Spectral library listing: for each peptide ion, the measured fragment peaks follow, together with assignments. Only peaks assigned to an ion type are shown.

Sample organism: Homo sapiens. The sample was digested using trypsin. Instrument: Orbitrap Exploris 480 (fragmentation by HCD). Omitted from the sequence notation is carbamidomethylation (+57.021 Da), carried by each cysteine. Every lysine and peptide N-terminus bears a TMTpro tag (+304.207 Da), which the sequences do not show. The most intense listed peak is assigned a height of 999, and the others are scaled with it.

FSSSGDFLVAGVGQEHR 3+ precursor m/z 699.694
- (120.081 999) imm(F)
- (885.426 948) b6
- (853.427 482) y8
- (1032.495 362) b7
- (782.390 345) y7
- (952.495 242) y9
- (175.119 227) y1
- (626.300 218) y5
- (312.178 186) y2
- (452.283 147) b1
- (626.346 116) b3
- (110.071 102) imm(H)
- (539.315 92) b2
- (1004.500 88) a7
- (1145.580 71) b8
- (305.214 70) intact tag
- (260.088 63) int(SGD)
- (725.368 60) y6
- (608.336 54) b3-H2O
- (295.151 52) y2-NH3
- (770.400 52) b5
- (1065.580 47) y10
- (836.400 45) y8-NH3
- (713.379 44) b4
- (765.364 42) y7-NH3
- (228.134 41) int(VAG)
- (171.113 36) int(VA)
- (609.273 35) y5-NH3
- (143.118 35) int(VA-CO)
- (867.415 35) b6-H2O
- (441.220 34) y3
- (158.092 33) y1-NH3
- (145.061 25) int(SG)
- (424.288 24) a1
- (424.193 24) y3-NH3
Probability: 99%